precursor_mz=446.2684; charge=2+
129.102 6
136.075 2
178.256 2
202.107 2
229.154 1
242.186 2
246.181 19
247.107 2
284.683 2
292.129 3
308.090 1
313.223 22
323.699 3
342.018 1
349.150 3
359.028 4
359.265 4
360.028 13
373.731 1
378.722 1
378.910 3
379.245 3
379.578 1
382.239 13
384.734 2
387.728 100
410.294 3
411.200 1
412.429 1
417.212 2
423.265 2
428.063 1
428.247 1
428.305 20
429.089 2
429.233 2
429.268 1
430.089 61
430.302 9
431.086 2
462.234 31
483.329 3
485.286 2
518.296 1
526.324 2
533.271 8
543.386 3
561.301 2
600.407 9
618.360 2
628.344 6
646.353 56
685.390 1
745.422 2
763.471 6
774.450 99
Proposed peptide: GAYGLALKV (99%)
Modified residues: none | Calculated monoisotopic mass: 890.5226 Da | Precursor error: -0.3 ppm | Bond coverage: 7 of 8 | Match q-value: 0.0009 | Protein: Tensin-2 (TNS2, Q63HR2) | Taxon: Homo sapiens | Measured neutral mass: 890.522 Da | Order not fixed by the main ion series: G1-A2
Labelled peaks:
| m/z | ion |
|---|---|
| 387.73 | b8++ |
| 774.45 | b8 |
| 646.35 | b7 |
| 462.23 | b5 |
| 313.22 | internal ALK |
| 246.18 | y2 |
| 382.24 | y7++ |
| 600.41 | y6 |
| 430.30 | y4 |
| 533.27 | b6 |
| 628.34 | b7-H2O |
| 763.47 | y7 |
| 359.27 | y3 |
| 292.13 | b3 |
| 543.39 | y5 |
| 349.15 | b4 |
| 242.19 | internal LK |
| 618.36 | a7 |
| 136.08 | imm(Y) |
| 229.15 | y2-NH3 |
| 378.72 | b8-H2O++ |

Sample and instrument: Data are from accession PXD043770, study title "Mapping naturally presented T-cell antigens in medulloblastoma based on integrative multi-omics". Species: Homo sapiens. Immunopeptidomics atlas of medulloblastoma: HLA class I and class II peptides were immunoprecipitated from tumors of patients and sequenced by LC-MS/MS to find tumor-associated antigens, compared against a benign immunopeptidome database and integrated with transcriptomic and epigenetic data. Each tumor gives HLA class I and, for some, class II eluates, often with repeated injections. The sample: material: brain tumor tissue; clinical group: medulloblastoma; extract: HLA class I immunoprecipitation (W6/32). The peptides were measured without protease digestion. Note that the data were acquired on Orbitrap Fusion Lumos with CID fragmentation.